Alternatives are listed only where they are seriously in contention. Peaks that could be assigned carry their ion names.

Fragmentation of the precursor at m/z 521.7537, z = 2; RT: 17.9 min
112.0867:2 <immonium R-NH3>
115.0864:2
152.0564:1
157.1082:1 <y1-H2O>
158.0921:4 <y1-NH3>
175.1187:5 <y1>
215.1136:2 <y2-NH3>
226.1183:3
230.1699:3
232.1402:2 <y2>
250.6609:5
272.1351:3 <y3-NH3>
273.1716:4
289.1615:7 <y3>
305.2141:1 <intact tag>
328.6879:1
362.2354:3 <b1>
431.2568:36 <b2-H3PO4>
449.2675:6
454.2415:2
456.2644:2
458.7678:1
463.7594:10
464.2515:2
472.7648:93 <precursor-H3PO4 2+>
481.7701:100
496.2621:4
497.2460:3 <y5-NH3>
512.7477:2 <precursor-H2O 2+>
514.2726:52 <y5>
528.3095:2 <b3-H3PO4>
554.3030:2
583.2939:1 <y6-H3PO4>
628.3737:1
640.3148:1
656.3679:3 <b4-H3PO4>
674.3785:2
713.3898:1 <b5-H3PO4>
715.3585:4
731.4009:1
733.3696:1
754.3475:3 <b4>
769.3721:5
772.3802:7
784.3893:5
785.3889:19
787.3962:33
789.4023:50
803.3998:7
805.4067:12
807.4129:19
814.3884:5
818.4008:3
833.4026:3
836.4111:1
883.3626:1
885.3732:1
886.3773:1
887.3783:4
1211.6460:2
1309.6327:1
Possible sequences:
1) [TMTpro]-GS[Phospho]PQGGR | 99%
Mods: a TMTpro tag on the N-terminus and phosphorylation on S2
Chemical formula: C33[13C]7H69N12[15N]2O16P
Mass error: -0.1 ppm
Matched intensity: 40%
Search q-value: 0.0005
Protein's organism: Mus musculus
Precursor neutral mass: 1041.493 Da

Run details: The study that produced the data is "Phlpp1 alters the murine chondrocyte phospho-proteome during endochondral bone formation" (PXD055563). Biological source: Mus musculus. The sample: material: chondrocytes; extract: phosphopeptide enriched (Fe-NTA); fraction: 07. Digestion was done with trypsin. The experiment used Orbitrap Fusion Lumos as its mass spectrometer.